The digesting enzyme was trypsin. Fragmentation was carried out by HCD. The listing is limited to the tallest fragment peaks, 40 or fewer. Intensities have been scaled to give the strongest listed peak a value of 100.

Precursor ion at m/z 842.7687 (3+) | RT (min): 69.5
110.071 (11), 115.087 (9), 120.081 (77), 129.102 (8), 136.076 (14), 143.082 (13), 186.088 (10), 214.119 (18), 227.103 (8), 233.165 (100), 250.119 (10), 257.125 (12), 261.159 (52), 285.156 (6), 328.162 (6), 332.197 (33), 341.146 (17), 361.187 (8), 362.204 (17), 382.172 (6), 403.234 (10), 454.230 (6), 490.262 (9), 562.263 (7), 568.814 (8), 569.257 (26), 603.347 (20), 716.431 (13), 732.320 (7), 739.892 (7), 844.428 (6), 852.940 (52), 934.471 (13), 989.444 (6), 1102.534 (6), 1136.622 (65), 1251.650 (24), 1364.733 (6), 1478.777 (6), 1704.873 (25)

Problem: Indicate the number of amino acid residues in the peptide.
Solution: A total of 23 residues.

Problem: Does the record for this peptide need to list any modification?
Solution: None.

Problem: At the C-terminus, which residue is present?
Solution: Residue: lysine (K).

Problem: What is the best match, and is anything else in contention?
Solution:
- FIAAAANYPENIDPWHILQTGGK: near certain, 98%

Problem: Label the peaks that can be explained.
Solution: 362.204 = y(4), 490.262 = y(5), 603.347 = y(6), 716.431 = y(7), 1136.622 = y(10), 568.814 = y(10)^2+, 1251.650 = y(11), 1364.733 = y(12), 1478.777 = y(13), 739.892 = y(13)^2+, 1704.873 = y(15), 852.940 = y(15)^2+, 934.471 = y(16)^2+, 261.159 = b(2), 332.197 = b(3), 403.234 = b(4), 129.102 = y(1)-H2O, 844.428 = y(15)-NH3^2+, 233.165 = a(2), 115.087 = internal-AA-CO, 143.082 = internal-AA, 186.088 = internal-AN, 214.119 = internal-AAA, 227.103 = internal-PE, 257.125 = internal-AAN, 285.156 = internal-AAAA, 328.162 = internal-AAAN, 341.146 = internal-PEN, 454.230 = internal-PENI, 569.257 = internal-PENID, 110.071 = imm H, 120.081 = imm F, 136.076 = imm Y

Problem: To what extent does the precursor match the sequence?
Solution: m/z calculated: 842.7640. Resulting error: +5.5 ppm.

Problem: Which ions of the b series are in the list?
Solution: b2, b3 and b4.

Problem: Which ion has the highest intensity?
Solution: The peak at m/z 233.165 is the ion a(2), which here means the first 2 residues (FI), charge 1+, minus CO.